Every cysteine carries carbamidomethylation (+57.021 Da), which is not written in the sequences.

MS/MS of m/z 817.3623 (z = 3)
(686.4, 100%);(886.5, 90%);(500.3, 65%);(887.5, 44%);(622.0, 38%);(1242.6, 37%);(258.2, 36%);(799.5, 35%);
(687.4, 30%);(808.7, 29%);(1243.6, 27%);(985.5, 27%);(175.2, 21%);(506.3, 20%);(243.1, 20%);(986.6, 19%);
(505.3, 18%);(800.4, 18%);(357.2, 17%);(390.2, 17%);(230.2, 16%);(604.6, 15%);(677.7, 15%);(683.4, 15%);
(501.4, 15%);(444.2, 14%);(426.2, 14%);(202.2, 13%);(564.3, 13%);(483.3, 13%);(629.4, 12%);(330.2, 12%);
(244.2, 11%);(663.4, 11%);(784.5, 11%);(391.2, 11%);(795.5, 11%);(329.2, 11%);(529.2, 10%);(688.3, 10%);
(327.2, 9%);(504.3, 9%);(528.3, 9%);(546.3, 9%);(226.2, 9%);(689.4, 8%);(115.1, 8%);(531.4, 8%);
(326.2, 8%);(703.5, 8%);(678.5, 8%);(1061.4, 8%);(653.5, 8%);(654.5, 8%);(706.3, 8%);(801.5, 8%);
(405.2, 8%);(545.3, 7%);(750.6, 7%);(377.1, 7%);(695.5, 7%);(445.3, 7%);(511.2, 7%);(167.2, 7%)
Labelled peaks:
y1 175.2
y4 500.3
y5 629.4
y6 686.4
y7 799.5
y8 886.5
y9 985.5
y11 1242.6
y11(2+) 622.0
y12(2+) 695.5
b3 330.2
b5 546.3
b6 706.3
b9 1061.4
b9(2+) 531.4
b11(2+) 653.5
y4-NH3 483.3
y10-H2O(2+) 564.3
y13-H2O(2+) 750.6
b5-H2O 528.3
b5-NH3 529.2
b2 or y3(2+) 202.2
y4 iso1 501.4
y6 iso1 687.4
y7 iso1 800.4
y8 iso1 887.5
y9 iso1 986.6
y11 iso1 1243.6
Candidate peptides:
#1 SNQN(+0.98)TCINQM(+15.99)PCVSLGEPVER: toss-up
#2 SNQNTCIN(+0.98)QM(+15.99)PCVSLGEPVER: long shot
#3 SNQNTCINQ(+0.98)M(+15.99)PCVSLGEPVER: long shot
These differ only in where the modification sits.

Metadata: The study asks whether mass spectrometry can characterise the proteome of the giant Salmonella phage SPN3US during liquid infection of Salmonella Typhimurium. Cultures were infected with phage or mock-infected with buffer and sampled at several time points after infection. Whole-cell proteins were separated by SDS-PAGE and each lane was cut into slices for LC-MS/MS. Experimental condition: organism: Salmonella enterica serovar Typhimurium; material: cells; medium: M9CA medium with glucose. The proteins had been digested by trypsin. Instrument for these spectra: Orbitrap Fusion Lumos. Low-resolution MS/MS; allow 0.5 m/z on fragment masses.